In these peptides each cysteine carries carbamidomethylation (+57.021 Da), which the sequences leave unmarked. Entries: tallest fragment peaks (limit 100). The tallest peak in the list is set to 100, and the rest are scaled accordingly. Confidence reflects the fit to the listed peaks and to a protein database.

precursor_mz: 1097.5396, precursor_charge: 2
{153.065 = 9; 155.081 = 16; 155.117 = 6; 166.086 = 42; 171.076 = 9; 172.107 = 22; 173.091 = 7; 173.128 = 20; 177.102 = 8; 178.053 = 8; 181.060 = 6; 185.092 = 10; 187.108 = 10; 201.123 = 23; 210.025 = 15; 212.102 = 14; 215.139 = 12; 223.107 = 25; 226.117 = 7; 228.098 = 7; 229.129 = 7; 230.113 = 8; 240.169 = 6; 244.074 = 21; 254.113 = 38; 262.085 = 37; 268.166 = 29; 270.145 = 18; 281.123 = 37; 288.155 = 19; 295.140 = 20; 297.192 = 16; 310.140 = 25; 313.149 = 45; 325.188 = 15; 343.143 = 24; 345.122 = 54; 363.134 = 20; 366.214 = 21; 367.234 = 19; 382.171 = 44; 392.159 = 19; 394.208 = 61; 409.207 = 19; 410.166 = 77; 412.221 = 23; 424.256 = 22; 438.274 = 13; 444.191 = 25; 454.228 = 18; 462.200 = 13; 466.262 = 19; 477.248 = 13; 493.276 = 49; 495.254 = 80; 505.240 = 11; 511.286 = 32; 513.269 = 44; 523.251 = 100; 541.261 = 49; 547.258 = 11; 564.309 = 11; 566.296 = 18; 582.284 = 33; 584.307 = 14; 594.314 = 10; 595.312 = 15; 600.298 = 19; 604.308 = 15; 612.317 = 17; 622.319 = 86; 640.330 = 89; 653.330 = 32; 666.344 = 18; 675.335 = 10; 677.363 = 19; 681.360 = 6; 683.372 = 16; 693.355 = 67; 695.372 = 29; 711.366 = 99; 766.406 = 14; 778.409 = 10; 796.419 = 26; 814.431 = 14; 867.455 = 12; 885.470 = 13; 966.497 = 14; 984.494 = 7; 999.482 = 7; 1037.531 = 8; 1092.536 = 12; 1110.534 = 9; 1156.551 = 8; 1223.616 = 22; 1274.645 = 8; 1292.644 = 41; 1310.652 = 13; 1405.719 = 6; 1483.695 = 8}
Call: ESGPGLVAPSQSLSITCTVSGF
Match confidence: 90%
Molecular formula: C94H152N24O34S | Calculated monoisotopic mass: 2193.0623 Da | Precursor error: +1.0 ppm | Matched intensity: 48% | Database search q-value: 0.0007 | Cleavage: one end was not made by the enzyme
Ions assigned: {"523.251": "b6-18", "711.366": "b8", "640.330": "b7", "622.319": "b7-18", "410.166": "b5-18", "693.355": "b8-18", "345.122": "int(TCT-18)", "541.261": "b6", "313.149": "int(PSQ)", "513.269": "a6", "166.086": "y1", "1292.644": "b14-18", "268.166": "int(PGL)", "223.107": "y2", "310.140": "y3", "1223.616": "b13", "295.140": "int(PSQ-18)", "363.134": "int(TCT)", "288.155": "int(SLS)", "600.298": "int(PSQSLS)", "367.234": "int(PGLV)", "409.207": "y4", "270.145": "int(SLS-18)", "683.372": "a8", "325.188": "int(GPGL)", "212.102": "int(GPG)", "462.200": "int(SITC)", "1310.652": "b14", "1092.536": "b12-18", "1110.534": "b12", "1483.695": "y14", "1405.719": "b15-18"}

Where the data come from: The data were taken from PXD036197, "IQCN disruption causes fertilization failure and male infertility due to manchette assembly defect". The biological source of the sample is Mus musculus. Sample details: strain: C57BL/6J; material: testis; time: 8 weeks of age; extract: calmodulin immunoprecipitation eluate. Digested with trypsin. MS/MS acquired on Q Exactive HF. Charge deconvolution was applied to those fragments whose charge was readable.